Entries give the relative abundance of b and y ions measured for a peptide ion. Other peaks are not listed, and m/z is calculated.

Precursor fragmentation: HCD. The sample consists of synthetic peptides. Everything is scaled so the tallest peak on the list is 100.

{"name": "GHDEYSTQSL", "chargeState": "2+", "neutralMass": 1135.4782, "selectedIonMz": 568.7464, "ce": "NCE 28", "mass": [110.071,132.102,195.088,219.134,310.115,345.130,347.193,395.654,439.157,448.240,459.683,503.199,602.221,689.253,790.300,918.359,1005.391], "intensity": [1,40,12,100,6,1,7,3,19,2,3,13,36,31,23,45,15], "label": ["imm H","y1","b2","y2","b3","b6^2+","y3","b7^2+","b4","y4","b8^2+","b9^2+","b5","b6","b7","b8","b9"]}

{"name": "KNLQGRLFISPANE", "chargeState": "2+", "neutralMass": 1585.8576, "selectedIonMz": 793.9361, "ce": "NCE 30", "mass": [148.060,243.145,262.103,333.140,356.229,405.751,430.193,479.285,484.288,517.225,535.827,579.343,627.870,630.309,663.388,697.410,720.410,810.494,957.563,1070.647,1103.584,1157.679,1231.643,1325.769,1344.727,1458.770], "intensity": [6,9,41,8,6,1,100,5,2,45,8,23,15,2,36,6,32,7,16,53,18,56,12,12,14,10], "label": ["y1","b2","y2","y3","b3","b7^2+","y4","b8^2+","b4","y5","b9^2+","b10^2+","b11^2+","y6","b12^2+","b6","b13^2+","b7","b8","b9","y10","b10","y11","b12","y12","y13"]}

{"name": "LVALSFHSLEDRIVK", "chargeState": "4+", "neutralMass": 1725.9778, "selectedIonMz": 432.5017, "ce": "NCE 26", "mass": [147.113,213.160,246.181,258.187,284.197,315.700,366.208,415.231,444.242,480.280,481.937,505.616,515.366,538.638,548.809,549.303,622.343,630.393,665.859,684.867,722.401,757.920,759.436,872.520,959.552], "intensity": [6,17,2,3,2,5,2,2,12,6,17,39,3,4,24,15,14,2,100,6,31,18,5,3,8], "label": ["y1","b2","y2","y4^2+","b3","y5^2+","y9^3+","y10^3+","y11^3+","y8^2+","y12^3+","y13^3+","y4","y14^3+","y9^2+","b10^2+","y10^2+","y5","y11^2+","b12^2+","y12^2+","y13^2+","y6","y7","y8"]}

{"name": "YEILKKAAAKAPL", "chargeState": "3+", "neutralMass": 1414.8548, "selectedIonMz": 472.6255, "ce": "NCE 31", "mass": [132.102,229.155,293.113,300.192,385.250,388.239,406.197,423.758,428.287,449.298,499.324,505.840,519.281,558.842,562.382,570.361,594.361,626.903,641.398,642.887,769.493,897.588], "intensity": [2,100,59,16,9,1,10,5,4,16,9,25,2,3,69,10,9,36,9,1,9,3], "label": ["y1","y2","b2","y3","y8^2+","b6^2+","b3","b7^2+","y4","y9^2+","y5","y10^2+","b4","b10^2+","y11^2+","y6","b11^2+","y12^2+","y7","b12^2+","y8","y9"]}

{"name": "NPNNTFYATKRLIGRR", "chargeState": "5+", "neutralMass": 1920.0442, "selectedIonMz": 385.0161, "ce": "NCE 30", "mass": [175.119,212.103,326.146,333.889,357.568,385.759,388.242,411.923,440.189,449.806,460.946,494.628,500.330,501.326,535.849,541.237,617.381,690.915], "intensity": [23,8,4,10,50,2,3,100,5,4,12,1,20,2,31,11,8,1], "label": ["y1","b2","b3","y8^3+","y9^3+","y6^2+","y3","y10^3+","b4","y7^2+","y11^3+","y12^3+","y8^2+","y4","y9^2+","b5","y10^2+","y11^2+"]}